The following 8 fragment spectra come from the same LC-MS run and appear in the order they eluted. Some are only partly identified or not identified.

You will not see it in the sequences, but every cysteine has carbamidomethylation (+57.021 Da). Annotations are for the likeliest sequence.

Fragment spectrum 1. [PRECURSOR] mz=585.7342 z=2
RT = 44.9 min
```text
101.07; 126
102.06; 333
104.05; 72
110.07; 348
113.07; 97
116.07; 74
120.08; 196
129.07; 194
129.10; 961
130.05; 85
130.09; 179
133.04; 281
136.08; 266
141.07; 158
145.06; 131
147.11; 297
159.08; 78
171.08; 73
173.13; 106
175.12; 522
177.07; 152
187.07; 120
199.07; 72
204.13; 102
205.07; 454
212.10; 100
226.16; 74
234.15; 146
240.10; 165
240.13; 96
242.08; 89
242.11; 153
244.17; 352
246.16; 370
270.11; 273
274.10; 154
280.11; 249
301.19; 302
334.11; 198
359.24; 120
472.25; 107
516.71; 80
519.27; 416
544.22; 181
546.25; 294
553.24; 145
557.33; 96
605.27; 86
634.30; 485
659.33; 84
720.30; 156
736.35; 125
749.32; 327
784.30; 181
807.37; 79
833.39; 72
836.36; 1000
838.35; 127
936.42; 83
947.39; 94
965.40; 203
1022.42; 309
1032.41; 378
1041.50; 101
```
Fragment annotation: y1 +R (175.12) | y2 +A (246.16) | y3 +L (359.24) | y4 +C (519.27) | y5 +D (634.30) | y6 +D (749.32) | y7 +S (836.36) | y8 +E (965.40) | y9 +G (1022.42) | b2 +M[+15.9949]G (205.07) | b3 +E (334.11) | y8-H2O (947.39) | b2-CH4SO (141.07) | b3-CH4SO (270.11) | a2 (177.07) | precursor-CH4SO 2+ (553.24) | internal GES (274.10) | immonium E (102.06) | immonium M (104.05) | immonium C(cam) (133.04)
Call: M[+15.9949]GESDDCLAR via the M+1 peak, confident, 99%
Modified residues: oxidation on M1
Calculated mass: 1168.4489 Da

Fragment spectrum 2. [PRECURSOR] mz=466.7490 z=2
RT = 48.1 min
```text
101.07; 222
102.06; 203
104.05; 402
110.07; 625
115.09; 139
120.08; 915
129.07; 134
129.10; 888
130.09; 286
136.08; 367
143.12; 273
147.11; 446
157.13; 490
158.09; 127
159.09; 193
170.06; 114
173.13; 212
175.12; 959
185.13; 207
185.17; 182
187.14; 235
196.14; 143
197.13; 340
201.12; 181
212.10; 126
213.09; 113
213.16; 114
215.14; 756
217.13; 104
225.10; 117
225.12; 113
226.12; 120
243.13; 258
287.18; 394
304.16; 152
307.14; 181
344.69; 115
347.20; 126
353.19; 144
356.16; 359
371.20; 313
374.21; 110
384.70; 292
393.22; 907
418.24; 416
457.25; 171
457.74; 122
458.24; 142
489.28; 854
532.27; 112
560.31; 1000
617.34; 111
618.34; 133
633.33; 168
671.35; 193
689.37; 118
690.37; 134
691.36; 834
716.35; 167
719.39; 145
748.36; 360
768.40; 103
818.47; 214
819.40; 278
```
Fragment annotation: y1 +K (147.11) | y3 +HS (371.20) | y5 +YV (633.33) | y6 +D (748.36) | y7 +A (819.40) | b2 +LA (185.13) | y1-H2O (129.10) | y1-NH3 (130.09) | y3-H2O (353.19) | a2 (157.13) | precursor-H2O 2+ (457.74) | immonium H (110.07) | immonium Y (136.08) | precursor-H2O 2+ M+1 (458.24)
Call: LADYVHSK, likely, 80%; another sequence or form, unlikely, 20%

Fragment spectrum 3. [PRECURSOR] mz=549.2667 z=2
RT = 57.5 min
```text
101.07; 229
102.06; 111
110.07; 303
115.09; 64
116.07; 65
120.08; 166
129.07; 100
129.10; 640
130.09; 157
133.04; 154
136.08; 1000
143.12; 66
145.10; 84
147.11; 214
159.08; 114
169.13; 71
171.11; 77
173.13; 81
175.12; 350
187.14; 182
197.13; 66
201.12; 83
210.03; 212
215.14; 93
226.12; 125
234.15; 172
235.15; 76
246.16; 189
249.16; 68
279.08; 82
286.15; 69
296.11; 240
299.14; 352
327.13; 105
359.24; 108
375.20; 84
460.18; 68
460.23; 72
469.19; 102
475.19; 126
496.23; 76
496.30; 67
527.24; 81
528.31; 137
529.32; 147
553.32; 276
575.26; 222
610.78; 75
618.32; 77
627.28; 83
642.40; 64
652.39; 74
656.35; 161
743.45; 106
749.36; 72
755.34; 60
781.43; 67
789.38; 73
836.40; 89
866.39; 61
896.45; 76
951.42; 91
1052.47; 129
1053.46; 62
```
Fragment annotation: y1 +K (147.11) | y2 +S (234.15) | y4 +FD (496.23) | y5 +M (627.28) | y6 +Q (755.34) | b2 +LT (215.14) | b6 (749.36) | b8 +DS (951.42) | y1-H2O (129.10) | y1-NH3 (130.09) | y7-NH3 (866.39) | b2-H2O (197.13) | a2 (187.14) | immonium Q (101.07) | immonium F (120.08)
Call: LTQQMFDSK, confident, 99%
Modified residues: none
Calculated mass: 1096.5223 Da

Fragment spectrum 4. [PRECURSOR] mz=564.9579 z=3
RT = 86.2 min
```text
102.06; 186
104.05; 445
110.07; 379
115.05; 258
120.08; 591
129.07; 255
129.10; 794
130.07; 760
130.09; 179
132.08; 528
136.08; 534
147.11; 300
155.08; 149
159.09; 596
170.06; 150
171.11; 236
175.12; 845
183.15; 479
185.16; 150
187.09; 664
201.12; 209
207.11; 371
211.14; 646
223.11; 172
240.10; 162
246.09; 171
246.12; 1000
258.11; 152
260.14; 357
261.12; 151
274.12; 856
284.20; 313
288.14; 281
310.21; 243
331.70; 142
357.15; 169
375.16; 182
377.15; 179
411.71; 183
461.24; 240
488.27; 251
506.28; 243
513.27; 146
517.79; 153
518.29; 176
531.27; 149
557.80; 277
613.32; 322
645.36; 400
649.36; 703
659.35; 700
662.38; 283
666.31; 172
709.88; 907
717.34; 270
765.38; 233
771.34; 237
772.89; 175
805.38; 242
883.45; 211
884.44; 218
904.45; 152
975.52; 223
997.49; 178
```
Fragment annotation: y1 +R (175.12) | y5 (662.38) | y5 2+ (331.70) | y6 2+ +C (411.71) | y7 2+ +V (461.24) | y8 2+ +L (517.79) | y10 2+ +WP (659.35) | y11 2+ +T (709.88) | b2 +SW (274.12) | b3 +T (375.16) | y5-NH3 (645.36) | y7-NH3 (904.45) | y9-NH3 2+ (557.80) | b3-H2O (357.15) | a2 (246.12) | internal PLV (310.21) | internal PPHR (488.27) | immonium H (110.07) | immonium W (159.09) | y8 2+ M+1 (518.29)
Call: SWTWPLVCPPHRR via the M+1 peak, confident, 99%
Modified residues: only the fixed ones
Calculated mass: 1690.8514 Da

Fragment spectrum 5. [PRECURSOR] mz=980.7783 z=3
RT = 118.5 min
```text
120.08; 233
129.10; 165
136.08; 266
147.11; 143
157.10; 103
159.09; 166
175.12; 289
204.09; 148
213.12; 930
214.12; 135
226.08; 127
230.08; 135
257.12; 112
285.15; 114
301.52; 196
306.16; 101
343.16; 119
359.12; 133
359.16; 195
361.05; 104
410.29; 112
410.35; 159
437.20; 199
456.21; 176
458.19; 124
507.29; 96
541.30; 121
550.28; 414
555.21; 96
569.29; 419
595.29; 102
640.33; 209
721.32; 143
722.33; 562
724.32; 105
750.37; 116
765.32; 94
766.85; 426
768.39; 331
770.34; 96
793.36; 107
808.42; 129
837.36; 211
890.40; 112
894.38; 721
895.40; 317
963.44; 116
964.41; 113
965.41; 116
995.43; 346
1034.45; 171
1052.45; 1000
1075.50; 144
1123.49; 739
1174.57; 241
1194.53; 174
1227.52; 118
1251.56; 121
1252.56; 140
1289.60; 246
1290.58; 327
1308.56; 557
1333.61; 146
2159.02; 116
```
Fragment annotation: y1 +R (175.12) | y2 +M (306.16) | y3 +M (437.20) | y4 +I (550.28) | y6 +GD (722.33) | y7 +D (837.36) | y8 +G (894.38) | y9 +T (995.43) | y10 +G (1052.45) | y11 +A (1123.49) | y12 +A (1194.53) | y13 +G (1251.56) | y14 +G (1308.56) | b2 +VG (157.10) | b4 +DS (359.16) | b5 +P (456.21) | b6 +I (569.29) | b7 +A (640.33) | b9 +GA (768.39) | b12 +GSY (1075.50) | b13 +V (1174.57) | b14 +D (1289.60) | y10-H2O (1034.45) | y14-H2O (1290.58) | b9-H2O (750.37) | a2 (129.10) | a6 (541.30) | internal DN (230.08) | internal AGAG (257.12) | internal VGGA (285.15) | internal DNE (359.12) | internal VDNE (458.19) | immonium Y (136.08) | y13 M+1 (1252.56)
Call: VGDSPIAGAGSYVDNEVGGAAGTGDGDIMMR via the M+1 peak, confident, 99%
Modified residues: none
Calculated mass: 2938.3073 Da

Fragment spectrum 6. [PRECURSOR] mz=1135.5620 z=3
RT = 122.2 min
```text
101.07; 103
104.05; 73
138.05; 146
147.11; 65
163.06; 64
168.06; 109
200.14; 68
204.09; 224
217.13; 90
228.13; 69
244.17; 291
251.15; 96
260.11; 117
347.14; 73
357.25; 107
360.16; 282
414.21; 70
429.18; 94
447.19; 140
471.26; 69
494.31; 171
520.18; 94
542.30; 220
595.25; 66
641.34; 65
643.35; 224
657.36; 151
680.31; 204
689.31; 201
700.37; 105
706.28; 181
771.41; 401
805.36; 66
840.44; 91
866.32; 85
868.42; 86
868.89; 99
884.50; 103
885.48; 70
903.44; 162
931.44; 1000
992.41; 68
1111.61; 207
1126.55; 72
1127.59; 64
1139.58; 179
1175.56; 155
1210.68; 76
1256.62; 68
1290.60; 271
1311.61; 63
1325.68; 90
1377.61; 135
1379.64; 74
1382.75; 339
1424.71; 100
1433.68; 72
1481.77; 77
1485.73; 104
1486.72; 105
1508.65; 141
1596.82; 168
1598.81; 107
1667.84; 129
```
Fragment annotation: y1 +K (147.11) | y2 +P (244.17) | y3 +L (357.25) | y4 +H (494.31) | y5 +Y (657.36) | y7 +NL (884.50) | y9 +NL (1111.61) | y10 +V (1210.68) | y12 +GD (1382.75) | y14 +DV (1596.82) | y15 +A (1667.84) | b4 (471.26) | b5 +A (542.30) | b6 +T (643.35) | b7 +G (700.37) | b8 +A (771.41) | b9 +C (931.44) | b11 +PF (1175.56) | b12 +D (1290.60) | b13 +S (1377.61) | b13 2+ (689.31) | b14 +M (1508.65) | b13-H2O 2+ (680.31) | a9 (903.44) | internal QV-CO (200.14) | internal QV (228.13) | internal HL (251.15) | internal MQ (260.11) | internal SMQ (347.14) | internal PFD (360.16) | internal PFDS (447.19) | internal CPFD (520.18) | internal PFDSMQ (706.28) | immonium Q (101.07) | immonium M (104.05)
Call: RVNTATGACPFDSMQVADVGDVNLNLYHLPK via the M+2 peak, probable, 95%
Modified residues: only the fixed ones
Calculated mass: 3401.6496 Da

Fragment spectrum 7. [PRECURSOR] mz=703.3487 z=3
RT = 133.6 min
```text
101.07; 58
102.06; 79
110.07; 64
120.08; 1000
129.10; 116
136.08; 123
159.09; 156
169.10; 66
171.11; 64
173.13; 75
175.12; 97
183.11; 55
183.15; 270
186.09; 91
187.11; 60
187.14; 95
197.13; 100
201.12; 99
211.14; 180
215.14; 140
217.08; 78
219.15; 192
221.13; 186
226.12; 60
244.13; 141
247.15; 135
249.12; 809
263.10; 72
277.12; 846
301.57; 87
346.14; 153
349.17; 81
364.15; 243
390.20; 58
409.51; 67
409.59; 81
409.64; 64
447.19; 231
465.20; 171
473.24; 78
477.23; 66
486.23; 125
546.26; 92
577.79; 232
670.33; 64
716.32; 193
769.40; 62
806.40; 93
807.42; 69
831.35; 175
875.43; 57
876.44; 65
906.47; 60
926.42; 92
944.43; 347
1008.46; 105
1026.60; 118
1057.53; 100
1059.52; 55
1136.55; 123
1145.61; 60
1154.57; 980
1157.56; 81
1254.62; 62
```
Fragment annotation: y3 +SDK (349.17) | y4 +H (486.23) | y6 +TE (716.32) | y7 +D (831.35) | y8 +L (944.43) | y10 +PI (1154.57) | y10 2+ (577.79) | b2 +FE (277.12) | b3 +I (390.20) | y1-H2O (129.10) | y2-H2O (244.13) | y8-H2O (926.42) | y10-H2O (1136.55) | b4-H2O (473.24) | a2 (249.12) | internal TV-CO (173.13) | internal TV-H2O (183.11) | internal PI-CO (183.15) | internal IT-CO (187.14) | internal VP (197.13) | internal TV (201.12) | internal PI (211.14) | internal IT (215.14) | internal DT (217.08) | internal FD (263.10) | internal TFD-H2O (346.14) | internal TFD (364.15) | internal TFDT (465.20) | internal ITFD (477.23) | immonium E (102.06) | immonium H (110.07) | immonium F (120.08)
Call: FEITFDTVPILDTEHSDK via the M+1 peak, confident, 99%
Modified residues: none
Calculated mass: 2106.0157 Da

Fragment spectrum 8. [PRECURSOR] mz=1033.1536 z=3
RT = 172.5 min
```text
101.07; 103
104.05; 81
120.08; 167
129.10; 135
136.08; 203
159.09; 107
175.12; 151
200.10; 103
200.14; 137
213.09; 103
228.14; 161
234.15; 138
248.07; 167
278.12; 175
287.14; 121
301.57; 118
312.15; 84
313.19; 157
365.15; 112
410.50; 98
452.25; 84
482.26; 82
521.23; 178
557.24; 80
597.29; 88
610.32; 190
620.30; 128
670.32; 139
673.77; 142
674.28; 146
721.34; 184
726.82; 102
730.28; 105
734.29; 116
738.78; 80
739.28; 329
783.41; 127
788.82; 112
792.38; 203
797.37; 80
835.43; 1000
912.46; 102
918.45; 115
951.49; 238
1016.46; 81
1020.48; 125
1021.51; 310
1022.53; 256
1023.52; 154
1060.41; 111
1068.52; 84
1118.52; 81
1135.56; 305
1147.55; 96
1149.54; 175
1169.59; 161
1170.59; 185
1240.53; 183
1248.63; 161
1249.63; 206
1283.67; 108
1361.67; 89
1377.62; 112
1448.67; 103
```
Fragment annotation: y2 +SK (234.15) | y4 +FA (452.25) | y6 +GT (610.32) | y8 +PQ (835.43) | y9 +W (1021.51) | y11 +LD (1249.63) | b2 +QA (200.10) | b3 +I (313.19) | b9 (1060.41) | y1-H2O (129.10) | y7-NH3 (721.34) | y10-H2O (1118.52) | a1 (101.07) | internal QTG (287.14) | immonium M (104.05) | immonium F (120.08) | immonium W (159.09)
Call: QAIDDDCNQTGQMLAAILDWPQGTFASK via the M+3 peak, probable, 90%
Modified residues: only the fixed ones
Calculated mass: 3093.4172 Da

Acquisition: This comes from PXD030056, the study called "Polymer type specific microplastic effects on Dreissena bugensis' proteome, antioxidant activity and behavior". The specimen is from Dreissena rostriformis bugensis. Digestive gland lysed in urea/thiourea/CHAPS buffer, sonicated, reduced, alkylated and trypsin-digested in solution; nano-LC on PepMap C18 (50 cm) with 170 min gradient; Q Exactive HF-X data-dependent acquisition, top 15. Sample conditions: material: digestive gland. Digestion was done with trypsin. Data were collected on Q Exactive HF-X.